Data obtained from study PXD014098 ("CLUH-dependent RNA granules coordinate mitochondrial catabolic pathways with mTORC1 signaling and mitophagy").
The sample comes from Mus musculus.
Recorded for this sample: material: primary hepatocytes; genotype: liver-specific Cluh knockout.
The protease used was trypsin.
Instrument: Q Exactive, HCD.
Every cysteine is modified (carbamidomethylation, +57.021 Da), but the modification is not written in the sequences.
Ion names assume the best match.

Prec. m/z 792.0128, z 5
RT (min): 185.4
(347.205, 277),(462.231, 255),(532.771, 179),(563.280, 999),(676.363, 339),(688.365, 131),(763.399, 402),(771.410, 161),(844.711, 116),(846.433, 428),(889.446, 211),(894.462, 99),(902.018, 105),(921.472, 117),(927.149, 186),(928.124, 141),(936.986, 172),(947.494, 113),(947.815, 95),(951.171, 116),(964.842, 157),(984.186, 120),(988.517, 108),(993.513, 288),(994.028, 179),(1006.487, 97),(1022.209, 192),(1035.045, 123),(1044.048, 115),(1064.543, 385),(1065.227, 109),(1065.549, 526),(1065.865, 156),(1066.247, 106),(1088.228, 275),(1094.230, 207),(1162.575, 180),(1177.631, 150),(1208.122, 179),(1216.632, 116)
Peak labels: 347.205 y3 +TAR, 462.231 y4 +D, 563.280 y5 +T, 676.363 y6 +L, 763.399 y7 +S, 1006.487 y9 +NE, 1162.575 y11 +GV, 1208.122 y22^2, 889.446 y25^3 +GGH, 927.149 y26^3 +L, 964.842 y27^3 +L, 988.517 y28^3 +A, 688.365 b6, 846.433 b8 +TG, 993.513 b9 +F, 1064.543 b10 +A, 532.771 b10^2, 1177.631 b11 +L, 771.410 b15^2, 936.986 b18^2 +PSF, 1044.048 b20^2 +LT, 894.462 b25^3, 951.171 b27^3 +LG, 984.186 b28^3 +V, 1022.209 b29^3 +N, 1065.227 b30^3 +E, 1094.230 b31^3 +S, 1035.045 b20-H2O^2
Proposed sequence: TRLSTETGFALLGGHPSFLTTQDIHLGVNESLTDTAR
Confidence: 0.99
Alternative assignments: none close
Modifications: none
Chemical formula: C172H275N49O58
Monoisotopic mass: 3955.0076 Da
Error: +5.1 ppm
Matched intensity: 76%
Bond coverage: 19 of 36
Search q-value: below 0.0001
From protein: Ornithine transcarbamylase, mitochondrial (Otc, P11725)
Neutral mass: 3955.028 Da